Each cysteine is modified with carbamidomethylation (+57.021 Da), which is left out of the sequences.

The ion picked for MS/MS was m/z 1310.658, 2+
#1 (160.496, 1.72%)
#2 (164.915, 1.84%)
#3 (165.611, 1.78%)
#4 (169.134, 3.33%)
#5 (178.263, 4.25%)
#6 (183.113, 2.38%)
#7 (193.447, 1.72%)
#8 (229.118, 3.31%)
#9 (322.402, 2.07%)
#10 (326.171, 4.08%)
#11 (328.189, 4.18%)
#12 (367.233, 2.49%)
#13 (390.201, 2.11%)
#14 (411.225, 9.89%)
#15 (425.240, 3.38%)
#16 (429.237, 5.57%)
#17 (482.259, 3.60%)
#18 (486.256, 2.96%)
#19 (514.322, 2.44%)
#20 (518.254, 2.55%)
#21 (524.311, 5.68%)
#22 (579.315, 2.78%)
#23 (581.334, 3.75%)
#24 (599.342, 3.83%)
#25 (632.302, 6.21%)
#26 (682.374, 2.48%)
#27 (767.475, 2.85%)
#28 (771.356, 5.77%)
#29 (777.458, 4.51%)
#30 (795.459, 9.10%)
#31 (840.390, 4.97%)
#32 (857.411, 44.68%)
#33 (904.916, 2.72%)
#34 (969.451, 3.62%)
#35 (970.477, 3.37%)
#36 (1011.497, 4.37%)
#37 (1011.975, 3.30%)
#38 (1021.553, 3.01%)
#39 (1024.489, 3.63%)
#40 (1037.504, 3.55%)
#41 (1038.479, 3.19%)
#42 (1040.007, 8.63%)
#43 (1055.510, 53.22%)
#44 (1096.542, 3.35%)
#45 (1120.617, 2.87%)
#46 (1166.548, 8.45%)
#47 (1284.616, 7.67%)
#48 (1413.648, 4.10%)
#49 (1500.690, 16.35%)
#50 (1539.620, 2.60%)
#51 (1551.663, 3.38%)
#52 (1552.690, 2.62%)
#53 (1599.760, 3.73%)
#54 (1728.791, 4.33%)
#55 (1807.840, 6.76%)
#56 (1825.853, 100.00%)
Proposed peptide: LDVTLGPVPEVSETQPTPQNQDQK, probability 0.99
Modifications: none | Explained intensity: 85% | Bonds covered: 16 of 23 | From protein: Probable rRNA-processing protein EBP2 (Ebna1bp2, Q9D903) | Position in protein: 70-93
Interpreted peaks:
* 229.118 = b2
* 326.171 = internal VPE
* 328.189 = b3
* 367.233 = internal LGPV
* 390.201 = y3
* 411.225 = b4-H2O
* 425.240 = internal VPEV
* 429.237 = b4
* 518.254 = y4
* 524.311 = b5-H2O
* 581.334 = b6-H2O
* 599.342 = b6
* 632.302 = y5
* 777.458 = b8-H2O
* 795.459 = b8
* 840.390 = y7-NH3
* 857.411 = y7
* 904.916 = y16-NH3 2+
* 1011.497 = y18 2+
* 1021.553 = b10
* 1037.504 = y9-H2O
* 1038.479 = y9-NH3
* 1040.007 = y19 2+
* 1055.510 = y9
* 1096.542 = y20 2+
* 1120.617 = b11
* 1166.548 = y10-NH3
* 1284.616 = y11
* 1413.648 = y12
* 1500.690 = y13
* 1599.760 = y14
* 1728.791 = y15
* 1807.840 = y16-H2O
* 1825.853 = y16

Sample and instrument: Biological source: Mus musculus. Conditions of this sample: strain: EGFP-SSC cell line; material: spermatogonial stem cell lysate; time: 48 h differentiation co-culture; extract: biotin-streptavidin peptide pull-down, on-bead digest. Digestion was done with trypsin. Data acquired on Orbitrap Fusion Lumos. Fragment m/z values are singly charged equivalents where a charge could be assigned, and as recorded otherwise.